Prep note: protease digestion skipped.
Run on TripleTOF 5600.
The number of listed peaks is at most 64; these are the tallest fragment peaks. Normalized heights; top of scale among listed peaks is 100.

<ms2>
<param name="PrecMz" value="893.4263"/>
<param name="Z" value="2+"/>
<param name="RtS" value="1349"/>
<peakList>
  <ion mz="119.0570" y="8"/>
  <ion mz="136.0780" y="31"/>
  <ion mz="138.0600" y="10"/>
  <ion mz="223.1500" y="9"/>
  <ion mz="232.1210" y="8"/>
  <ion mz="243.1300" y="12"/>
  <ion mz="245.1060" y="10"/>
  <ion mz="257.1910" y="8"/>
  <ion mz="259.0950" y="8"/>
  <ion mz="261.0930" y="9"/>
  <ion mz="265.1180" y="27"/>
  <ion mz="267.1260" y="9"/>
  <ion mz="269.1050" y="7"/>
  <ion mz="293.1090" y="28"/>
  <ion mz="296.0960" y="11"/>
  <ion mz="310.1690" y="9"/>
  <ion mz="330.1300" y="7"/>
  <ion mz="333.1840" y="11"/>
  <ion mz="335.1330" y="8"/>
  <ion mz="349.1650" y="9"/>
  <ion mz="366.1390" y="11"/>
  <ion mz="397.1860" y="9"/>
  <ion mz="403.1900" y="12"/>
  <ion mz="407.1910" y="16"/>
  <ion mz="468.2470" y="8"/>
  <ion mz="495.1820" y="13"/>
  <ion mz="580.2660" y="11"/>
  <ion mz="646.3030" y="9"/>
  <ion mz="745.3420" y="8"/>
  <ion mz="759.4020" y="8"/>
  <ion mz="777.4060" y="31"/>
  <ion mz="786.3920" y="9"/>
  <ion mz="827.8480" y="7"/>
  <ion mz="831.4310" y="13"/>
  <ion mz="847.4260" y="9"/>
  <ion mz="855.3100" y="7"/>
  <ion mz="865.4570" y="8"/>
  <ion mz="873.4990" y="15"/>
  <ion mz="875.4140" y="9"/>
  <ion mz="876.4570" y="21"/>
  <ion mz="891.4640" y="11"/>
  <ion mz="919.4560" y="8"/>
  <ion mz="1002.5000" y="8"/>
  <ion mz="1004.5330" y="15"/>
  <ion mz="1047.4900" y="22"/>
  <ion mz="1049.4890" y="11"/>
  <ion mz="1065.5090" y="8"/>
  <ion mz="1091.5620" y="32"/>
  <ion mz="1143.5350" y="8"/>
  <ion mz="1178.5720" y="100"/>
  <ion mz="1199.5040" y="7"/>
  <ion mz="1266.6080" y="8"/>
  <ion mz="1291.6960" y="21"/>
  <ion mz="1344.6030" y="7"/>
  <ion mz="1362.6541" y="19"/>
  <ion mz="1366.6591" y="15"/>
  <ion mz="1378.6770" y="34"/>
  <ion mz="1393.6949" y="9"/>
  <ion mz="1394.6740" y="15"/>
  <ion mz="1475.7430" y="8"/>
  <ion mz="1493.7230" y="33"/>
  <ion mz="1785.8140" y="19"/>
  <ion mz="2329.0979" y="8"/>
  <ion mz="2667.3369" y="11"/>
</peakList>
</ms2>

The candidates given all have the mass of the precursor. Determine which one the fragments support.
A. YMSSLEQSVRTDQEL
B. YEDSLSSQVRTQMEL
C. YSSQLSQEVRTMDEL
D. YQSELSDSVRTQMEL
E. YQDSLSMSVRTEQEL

YEDSLSSQVRTQMEL, option B. Looking at matched b and y ions, we get 1 for A, 13 for B, 2 for C, 5 for D and 1 for E.

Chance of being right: 99%
Labelled peaks: 777.41 [y6] | 876.46 [y7] | 1004.53 [y8] | 1091.56 [y9] | 1178.57 [y10] | 1291.70 [y11] | 1378.68 [y12] | 1493.72 [y13] | 293.11 [b2] | 495.18 [b4] | 1266.61 [b11] | 1394.67 [b12] | 827.85 [b14++] | 243.13 [y2-H2O] | 759.40 [y6-H2O] | 1475.74 [y13-H2O] | 265.12 [a2] | 1366.66 [a12] | 261.09 [int(ME)] | 403.19 [int(DSLS)] | 136.08 [Imm-Y]